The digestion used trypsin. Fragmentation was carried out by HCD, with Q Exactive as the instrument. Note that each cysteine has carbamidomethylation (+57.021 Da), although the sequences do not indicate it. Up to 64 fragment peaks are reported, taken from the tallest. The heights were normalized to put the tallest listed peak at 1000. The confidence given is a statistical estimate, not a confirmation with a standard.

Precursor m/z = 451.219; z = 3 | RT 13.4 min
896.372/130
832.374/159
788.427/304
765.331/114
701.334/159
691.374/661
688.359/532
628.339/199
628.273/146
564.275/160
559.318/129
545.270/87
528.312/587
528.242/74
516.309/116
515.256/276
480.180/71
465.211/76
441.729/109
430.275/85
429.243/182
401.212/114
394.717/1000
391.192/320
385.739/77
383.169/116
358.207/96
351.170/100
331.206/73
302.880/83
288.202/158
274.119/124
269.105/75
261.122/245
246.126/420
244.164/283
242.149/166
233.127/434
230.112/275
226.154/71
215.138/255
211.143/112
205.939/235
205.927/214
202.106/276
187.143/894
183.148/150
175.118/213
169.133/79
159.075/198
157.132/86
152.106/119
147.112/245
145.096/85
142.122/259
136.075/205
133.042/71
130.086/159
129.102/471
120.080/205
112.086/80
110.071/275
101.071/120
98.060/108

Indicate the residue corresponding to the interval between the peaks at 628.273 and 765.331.
Difference 137.058, in line with histidine (H) (residue mass 137.059).

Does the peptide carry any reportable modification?
Yes. The peptide carries the following: oxidation on M11.

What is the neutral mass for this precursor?
With 1.00728 as the proton mass, (m/z − 1.00728) × 3 = 1350.635 Da.

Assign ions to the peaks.
  147.112 y1 +K
  465.211 y4 +GNM(+15.99)
  628.273 y5 +Y
  765.331 y6 +H
  383.169 y6 2+
  896.372 y7 +M
  215.138 b2 +LT
  129.102 y1-H2O
  130.086 y1-NH3
  401.212 y4-CH4SO
  564.275 y5-CH4SO
  701.334 y6-CH4SO
  351.170 y6-CH4SO 2+
  832.374 y7-CH4SO
  187.143 a2
  244.164 a3
  230.112 internal TGA
  242.149 internal GAI
  110.071 Imm-H
  136.075 Imm-Y

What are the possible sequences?
LTGAIMHYGNM(+15.99)K (confidence 0.99)